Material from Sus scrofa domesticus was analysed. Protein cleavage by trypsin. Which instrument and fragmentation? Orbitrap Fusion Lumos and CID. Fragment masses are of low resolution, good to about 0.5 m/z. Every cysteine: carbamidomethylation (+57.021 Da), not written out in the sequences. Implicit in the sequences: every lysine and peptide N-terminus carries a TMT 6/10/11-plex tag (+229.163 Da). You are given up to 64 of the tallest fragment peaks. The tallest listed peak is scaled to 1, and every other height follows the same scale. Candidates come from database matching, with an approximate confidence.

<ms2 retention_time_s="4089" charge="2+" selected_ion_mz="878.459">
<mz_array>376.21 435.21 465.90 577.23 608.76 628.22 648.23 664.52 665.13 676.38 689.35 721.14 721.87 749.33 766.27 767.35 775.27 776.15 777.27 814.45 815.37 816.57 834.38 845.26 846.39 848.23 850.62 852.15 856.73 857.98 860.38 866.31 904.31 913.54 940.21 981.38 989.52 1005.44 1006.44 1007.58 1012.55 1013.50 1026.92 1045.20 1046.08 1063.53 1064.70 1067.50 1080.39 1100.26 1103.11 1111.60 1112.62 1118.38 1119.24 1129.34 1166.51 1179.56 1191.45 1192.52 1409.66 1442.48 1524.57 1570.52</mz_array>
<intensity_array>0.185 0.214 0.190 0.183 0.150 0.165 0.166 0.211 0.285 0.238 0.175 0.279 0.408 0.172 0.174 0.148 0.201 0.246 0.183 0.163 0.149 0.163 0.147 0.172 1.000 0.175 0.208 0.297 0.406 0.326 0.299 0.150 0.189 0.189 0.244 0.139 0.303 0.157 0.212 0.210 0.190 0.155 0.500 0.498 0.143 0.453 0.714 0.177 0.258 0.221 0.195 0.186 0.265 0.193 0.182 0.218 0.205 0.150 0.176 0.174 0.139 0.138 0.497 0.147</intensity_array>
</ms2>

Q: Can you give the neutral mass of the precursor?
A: 1754.903 Da, calculated as (m/z − 1.00728) × 2.

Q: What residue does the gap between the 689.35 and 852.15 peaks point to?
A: The peaks are 162.80 apart, matching tyrosine (Y) with residue mass 163.06.

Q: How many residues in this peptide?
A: Residue count: 13.

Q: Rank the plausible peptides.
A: YALVVEYVNEDGR
Confidence in the match: near certain, 99%
Close rivals: none close

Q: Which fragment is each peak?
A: 689.35 (y6) | 852.15 (y7 +Y) | 981.38 (y8 +E) | 1080.39 (y9 +V) | 1179.56 (y10 +V) | 577.23 (b3 +YAL) | 676.38 (b4 +V) | 775.27 (b5 +V) | 904.31 (b6 +E) | 1067.50 (b7 +Y) | 1166.51 (b8 +V) | 1409.66 (b10 +NE) | 1524.57 (b11 +D) | 648.23 (a4)

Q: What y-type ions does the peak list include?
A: y6, y7, y8, y9 and y10.

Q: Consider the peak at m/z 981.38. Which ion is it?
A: The annotation at m/z 981.38 is y8, which stands for the last 8 residues (EYVNEDGR), charge 1+.

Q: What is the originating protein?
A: Laminin subunit alpha-5 (A0A480YRQ6), residues 1106 to 1118 (other genes whose proteins hold it: 17).

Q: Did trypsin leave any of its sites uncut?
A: No.